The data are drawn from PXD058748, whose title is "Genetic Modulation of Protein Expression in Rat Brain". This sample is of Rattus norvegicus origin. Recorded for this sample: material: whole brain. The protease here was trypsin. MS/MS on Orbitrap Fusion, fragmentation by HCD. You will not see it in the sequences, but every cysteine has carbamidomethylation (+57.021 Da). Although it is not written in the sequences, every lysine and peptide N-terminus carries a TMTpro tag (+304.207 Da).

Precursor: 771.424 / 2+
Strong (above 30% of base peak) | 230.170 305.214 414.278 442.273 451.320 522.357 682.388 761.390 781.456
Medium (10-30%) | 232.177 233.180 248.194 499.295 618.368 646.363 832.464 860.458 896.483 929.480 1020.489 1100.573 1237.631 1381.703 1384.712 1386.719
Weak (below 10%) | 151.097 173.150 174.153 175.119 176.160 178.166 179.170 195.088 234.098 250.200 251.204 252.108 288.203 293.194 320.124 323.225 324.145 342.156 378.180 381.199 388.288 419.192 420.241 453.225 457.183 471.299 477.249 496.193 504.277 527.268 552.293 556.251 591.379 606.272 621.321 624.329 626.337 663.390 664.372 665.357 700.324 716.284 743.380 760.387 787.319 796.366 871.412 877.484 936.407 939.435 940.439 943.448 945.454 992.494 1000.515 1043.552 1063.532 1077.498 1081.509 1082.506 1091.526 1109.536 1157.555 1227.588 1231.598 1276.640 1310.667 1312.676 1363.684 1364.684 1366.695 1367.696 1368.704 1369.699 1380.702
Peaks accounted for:
451.32	y1
522.36	y2
682.39	y3
781.46	y4
896.48	y5
1043.55	y6
1100.57	y7
442.27	b1
499.30	b2
646.36	b3
761.39	b4
381.20	b4 2+
860.46	b5
1020.49	b6
1091.53	b7
664.37	y3-H2O
665.36	y3-NH3
743.38	b4-H2O
414.28	a1
471.30	a2
618.37	a3
832.46	a5
992.49	a6
1063.53	a7
320.12	internal GFD
419.19	internal GFDV
305.21	intact tag
Shortlist:
1) HGFDVCAK (secure, 99%)
Modified residues: only the fixed ones
Formula: C56[13C]14H110N14[15N]4O18S
Theoretical neutral mass: 1540.8317 Da
Explained intensity: 63%
Bond coverage: 7 of 7
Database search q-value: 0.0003
Protein's organism: Rattus norvegicus